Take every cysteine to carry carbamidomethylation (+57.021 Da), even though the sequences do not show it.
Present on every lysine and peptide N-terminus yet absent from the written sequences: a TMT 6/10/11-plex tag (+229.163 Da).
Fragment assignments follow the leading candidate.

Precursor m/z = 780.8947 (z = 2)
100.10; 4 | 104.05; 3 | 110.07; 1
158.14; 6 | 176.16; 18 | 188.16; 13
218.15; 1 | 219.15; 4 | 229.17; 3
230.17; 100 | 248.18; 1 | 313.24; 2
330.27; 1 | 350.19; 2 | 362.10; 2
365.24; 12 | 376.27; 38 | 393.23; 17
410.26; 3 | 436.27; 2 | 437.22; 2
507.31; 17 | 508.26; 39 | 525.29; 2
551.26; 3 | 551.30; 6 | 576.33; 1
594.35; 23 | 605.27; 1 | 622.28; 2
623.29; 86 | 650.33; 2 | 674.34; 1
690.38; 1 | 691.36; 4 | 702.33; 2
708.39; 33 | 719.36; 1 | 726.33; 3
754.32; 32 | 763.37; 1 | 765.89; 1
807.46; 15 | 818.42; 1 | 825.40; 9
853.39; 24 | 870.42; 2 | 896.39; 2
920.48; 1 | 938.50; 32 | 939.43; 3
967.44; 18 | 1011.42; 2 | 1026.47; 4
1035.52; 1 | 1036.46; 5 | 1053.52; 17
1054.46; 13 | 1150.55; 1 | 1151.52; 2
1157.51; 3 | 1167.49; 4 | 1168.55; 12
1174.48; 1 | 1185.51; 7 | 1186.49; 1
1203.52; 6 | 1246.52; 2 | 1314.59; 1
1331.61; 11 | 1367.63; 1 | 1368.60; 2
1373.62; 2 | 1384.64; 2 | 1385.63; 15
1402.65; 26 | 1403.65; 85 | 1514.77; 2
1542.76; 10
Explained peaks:
* 376.27 = y1
* 507.31 = y2
* 594.35 = y3
* 708.39 = y4
* 807.46 = y5
* 938.50 = y6
* 1053.52 = y7
* 1168.55 = y8
* 393.23 = b1
* 508.26 = b2
* 623.29 = b3
* 754.32 = b4
* 853.39 = b5
* 967.44 = b6
* 1054.46 = b7
* 1185.51 = b8
* 576.33 = y3-H2O
* 690.38 = y4-H2O
* 691.36 = y4-NH3
* 920.48 = y6-H2O
* 1035.52 = y7-H2O
* 1151.52 = y8-NH3
* 605.27 = b3-H2O
* 1036.46 = b7-H2O
* 1167.49 = b8-H2O
* 365.24 = a1
* 726.33 = a4
* 825.40 = a5
* 939.43 = a6
* 1026.47 = a7
* 1157.51 = a8
* 362.10 = DDM internal
* 104.05 = imm(M)
* 230.17 = cleaved tag
Best hit: YDDMVNSMK
Reliability: 0.99
Alternative assignments: n/a
Calculated monoisotopic mass: 1559.7729 Da
Explained intensity: 69%
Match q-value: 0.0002
Protein: 14-3-3 domain-containing protein (NEMVEDRAFT_v1g104509, A7S4S2)
Location: 20-28
Taxon: Nematostella vectensis
Stretches of unproven order: none

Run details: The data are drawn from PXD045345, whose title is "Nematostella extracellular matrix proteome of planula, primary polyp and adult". Organism of origin: Nematostella vectensis. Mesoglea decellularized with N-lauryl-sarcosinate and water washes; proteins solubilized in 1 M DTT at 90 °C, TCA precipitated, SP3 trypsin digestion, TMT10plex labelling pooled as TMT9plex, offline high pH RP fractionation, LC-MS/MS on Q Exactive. Recorded for this sample: material: decellularized mesoglea (extracellular matrix). Digestion: trypsin. Measurements were performed with Q Exactive as the instrument.